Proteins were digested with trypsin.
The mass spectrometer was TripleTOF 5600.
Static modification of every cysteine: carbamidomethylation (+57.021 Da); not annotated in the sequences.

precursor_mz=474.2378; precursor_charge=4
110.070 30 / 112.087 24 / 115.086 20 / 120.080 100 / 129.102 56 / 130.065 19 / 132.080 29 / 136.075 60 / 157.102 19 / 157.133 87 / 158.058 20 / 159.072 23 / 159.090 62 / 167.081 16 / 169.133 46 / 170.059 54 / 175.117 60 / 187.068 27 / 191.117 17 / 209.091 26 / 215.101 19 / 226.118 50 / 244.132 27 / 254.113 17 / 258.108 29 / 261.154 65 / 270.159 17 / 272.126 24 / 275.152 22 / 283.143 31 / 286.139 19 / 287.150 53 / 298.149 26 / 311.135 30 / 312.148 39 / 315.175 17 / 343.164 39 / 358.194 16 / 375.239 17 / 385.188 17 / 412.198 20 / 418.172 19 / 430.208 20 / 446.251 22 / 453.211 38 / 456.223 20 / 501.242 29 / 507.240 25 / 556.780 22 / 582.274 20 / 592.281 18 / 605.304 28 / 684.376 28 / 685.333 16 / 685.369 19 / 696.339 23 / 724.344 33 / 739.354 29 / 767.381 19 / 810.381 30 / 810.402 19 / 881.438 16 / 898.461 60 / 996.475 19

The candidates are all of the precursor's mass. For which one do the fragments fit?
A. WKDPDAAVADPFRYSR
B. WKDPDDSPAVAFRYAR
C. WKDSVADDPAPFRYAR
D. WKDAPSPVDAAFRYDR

Answer: D (WKDAPSPVDAAFRYDR). Count the b and y ions that match: 2 for A, 2 for B, 2 for C and 12 for D.

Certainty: very high
Peak assignments: {"y1": 175.117, "y3": 453.211, "y7": 898.461, "y8^2": 507.240, "y9^2": 556.780, "y10^2": 605.304, "b3": 430.208, "b4": 501.242, "b6": 685.333, "b6^2": 343.164, "b8": 881.438, "b9": 996.475, "y4-NH3": 592.281, "y5-NH3": 739.354, "y6-NH3": 810.381, "y13-NH3^2": 724.344, "b3-H2O": 412.198, "internal DAA": 258.108, "internal VDA": 286.139, "internal AAFR": 446.251, "imm. R-NH3": 112.087, "imm. F": 120.080, "imm. Y": 136.075, "imm. W": 159.090}